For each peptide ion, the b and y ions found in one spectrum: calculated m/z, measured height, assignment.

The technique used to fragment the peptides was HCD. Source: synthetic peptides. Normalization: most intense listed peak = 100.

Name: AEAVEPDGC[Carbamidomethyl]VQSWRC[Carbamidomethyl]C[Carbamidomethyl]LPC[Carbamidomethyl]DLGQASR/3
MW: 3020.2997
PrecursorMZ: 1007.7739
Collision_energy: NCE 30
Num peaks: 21
175.119 8 y1+
201.087 41 b2+
272.124 56 b3+
371.193 20 b4+
500.235 10 b5+
502.235 7 y9++
518.268 2 y5+
631.352 33 y6+
796.858 3 y13++
889.898 3 y14++
933.414 8 y15++
997.443 7 y16++
1003.463 22 y9+
1046.977 3 y17++
1116.547 3 y10+
1155.503 31 y19++
1156.494 29 b11+
1213.017 4 y20++
1261.543 100 y21++
1326.065 24 y22++
1375.599 8 y23++

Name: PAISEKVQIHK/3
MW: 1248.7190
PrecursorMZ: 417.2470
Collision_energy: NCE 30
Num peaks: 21
147.113 53 y1+
169.097 100 b2+
282.181 19 b3+
284.172 46 y2+
312.695 10 y5++
369.213 11 b4+
376.742 17 y6++
397.256 18 y3+
441.264 3 y7++
484.780 83 y8++
498.256 13 b5+
525.314 32 y4+
541.322 55 y9++
576.840 62 y10++
624.383 38 y5+
626.351 11 b6+
752.478 15 y6+
853.478 3 b8+
881.520 11 y7+
966.562 3 b9+
968.552 48 y8+

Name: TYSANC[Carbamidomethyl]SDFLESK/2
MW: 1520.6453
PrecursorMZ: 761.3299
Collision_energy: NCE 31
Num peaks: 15
147.113 6 y1+
234.145 40 y2+
265.118 57 b2+
352.150 19 b3+
363.187 23 y3+
476.271 17 y4+
537.230 3 b5+
550.240 5 y9++
623.340 19 y5+
738.367 18 y6+
825.399 43 y7+
985.430 42 y8+
1099.472 44 y9+
1170.510 34 y10+
1257.542 100 y11+

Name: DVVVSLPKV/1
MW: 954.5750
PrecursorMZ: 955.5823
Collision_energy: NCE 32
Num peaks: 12
215.103 25 b2+
246.181 12 y2+
314.171 60 b3+
343.234 100 y3+
413.239 28 b4+
456.318 15 y4+
500.271 26 b5+
543.350 18 y5+
613.356 3 b6+
642.419 9 y6+
741.487 4 y7+
840.555 2 y8+

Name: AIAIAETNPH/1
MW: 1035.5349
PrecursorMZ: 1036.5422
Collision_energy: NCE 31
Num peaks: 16
156.077 34 y1+
185.128 11 b2+
253.130 100 y2+
256.166 46 b3+
367.172 16 y3+
369.250 23 b4+
440.287 17 b5+
468.220 27 y4+
569.329 12 b6+
597.263 15 y5+
668.300 19 y6+
670.377 10 b7+
781.384 9 y7+
784.420 8 b8+
852.421 7 y8+
881.473 3 b9+